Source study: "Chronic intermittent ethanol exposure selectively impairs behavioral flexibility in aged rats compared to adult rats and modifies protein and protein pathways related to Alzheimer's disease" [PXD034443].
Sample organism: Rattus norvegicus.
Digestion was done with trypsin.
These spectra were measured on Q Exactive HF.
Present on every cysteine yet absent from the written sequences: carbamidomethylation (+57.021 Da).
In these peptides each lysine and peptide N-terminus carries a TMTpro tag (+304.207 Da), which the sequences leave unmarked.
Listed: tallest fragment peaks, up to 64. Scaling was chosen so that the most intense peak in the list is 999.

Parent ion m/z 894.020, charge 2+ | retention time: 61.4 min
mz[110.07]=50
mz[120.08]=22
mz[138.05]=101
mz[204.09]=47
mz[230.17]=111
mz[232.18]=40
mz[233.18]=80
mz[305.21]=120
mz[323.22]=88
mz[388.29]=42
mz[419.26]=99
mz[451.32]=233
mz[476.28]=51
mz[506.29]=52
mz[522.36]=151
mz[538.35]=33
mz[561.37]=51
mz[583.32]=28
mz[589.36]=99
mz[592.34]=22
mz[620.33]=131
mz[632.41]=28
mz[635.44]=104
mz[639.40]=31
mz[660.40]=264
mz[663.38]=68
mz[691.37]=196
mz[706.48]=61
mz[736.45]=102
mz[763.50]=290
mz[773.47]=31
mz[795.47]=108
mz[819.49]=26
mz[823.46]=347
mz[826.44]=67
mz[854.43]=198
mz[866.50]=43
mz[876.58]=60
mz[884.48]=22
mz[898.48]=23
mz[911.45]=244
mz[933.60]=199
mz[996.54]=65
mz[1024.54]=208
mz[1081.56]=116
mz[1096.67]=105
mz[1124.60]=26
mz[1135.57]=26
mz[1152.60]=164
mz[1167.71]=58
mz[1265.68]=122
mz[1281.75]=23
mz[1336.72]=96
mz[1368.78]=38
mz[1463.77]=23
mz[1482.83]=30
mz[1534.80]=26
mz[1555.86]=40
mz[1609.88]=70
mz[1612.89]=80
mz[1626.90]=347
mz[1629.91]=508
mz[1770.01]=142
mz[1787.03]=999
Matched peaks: 451.32 y1 +K | 522.36 y2 +A | 635.44 y3 +L | 706.48 y4 +A | 763.50 y5 +G | 876.58 y6 +I | 933.60 y7 +G | 1096.67 y8 +Y | 1167.71 y9 +A | 1281.75 y10 +N | 1368.78 y11 +S | 419.26 b1 +N | 506.29 b2 +S | 620.33 b3 +N | 691.37 b4 +A | 854.43 b5 +Y | 911.45 b6 +G | 1024.54 b7 +I | 1081.56 b8 +G | 1152.60 b9 +A | 1265.68 b10 +L | 1336.72 b11 +A | 1135.57 b9-NH3 | 592.34 a3 | 663.38 a4 | 826.44 a5 | 996.54 a7 | 1124.60 a9 | 1787.03 p | 305.21 cleaved tag
Sequences that fit:
1. NSNAYGIGALAK (99%)
Chemical formula: C67[13C]14H133N17[15N]4O23; Cleavages seen: 11 of 11; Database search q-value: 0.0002; From protein: Protein FAM131B (Fam131b, Q568Z1); Residues: 46-57; Residues the ladder does not order: none